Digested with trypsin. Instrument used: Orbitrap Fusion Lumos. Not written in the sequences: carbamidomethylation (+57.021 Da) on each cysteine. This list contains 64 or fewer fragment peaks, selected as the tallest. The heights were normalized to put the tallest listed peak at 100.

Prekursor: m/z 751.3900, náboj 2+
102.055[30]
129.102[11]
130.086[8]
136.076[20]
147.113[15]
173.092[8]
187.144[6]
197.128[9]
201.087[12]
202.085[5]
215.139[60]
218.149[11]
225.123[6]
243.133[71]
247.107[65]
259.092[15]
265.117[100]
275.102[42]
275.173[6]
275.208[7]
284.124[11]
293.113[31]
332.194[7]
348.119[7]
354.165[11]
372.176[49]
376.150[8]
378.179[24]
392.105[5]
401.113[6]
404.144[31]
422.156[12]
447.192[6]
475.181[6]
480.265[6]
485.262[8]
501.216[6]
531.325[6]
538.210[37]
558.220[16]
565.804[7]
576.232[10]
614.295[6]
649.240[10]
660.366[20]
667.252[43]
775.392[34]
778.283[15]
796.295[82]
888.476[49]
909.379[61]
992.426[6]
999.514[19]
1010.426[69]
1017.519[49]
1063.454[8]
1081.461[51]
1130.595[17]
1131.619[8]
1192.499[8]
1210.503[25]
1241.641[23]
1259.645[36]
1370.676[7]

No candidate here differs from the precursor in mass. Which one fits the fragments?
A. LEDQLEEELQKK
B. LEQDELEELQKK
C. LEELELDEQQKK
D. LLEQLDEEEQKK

C
Compare the matched b and y ions: 4 for A, 4 for B, 13 for C and 2 for D.

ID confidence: confident
Peak annotations: 102.055 = E immonium; 129.102 = y1-H2O; 130.086 = y1-NH3; 147.113 = y1; 215.139 = a2; 225.123 = b2-H2O; 243.133 = b2; 275.208 = y2; 354.165 = b3-H2O; 372.176 = b3; 485.262 = b4; 501.216 = internal-EELE; 531.325 = y4; 565.804 = y9++; 660.366 = y5; 775.392 = y6; 888.476 = y7; 999.514 = y8-H2O; 1017.519 = y8; 1130.595 = y9; 1241.641 = y10-H2O; 1259.645 = y10; 1370.676 = y11-H2O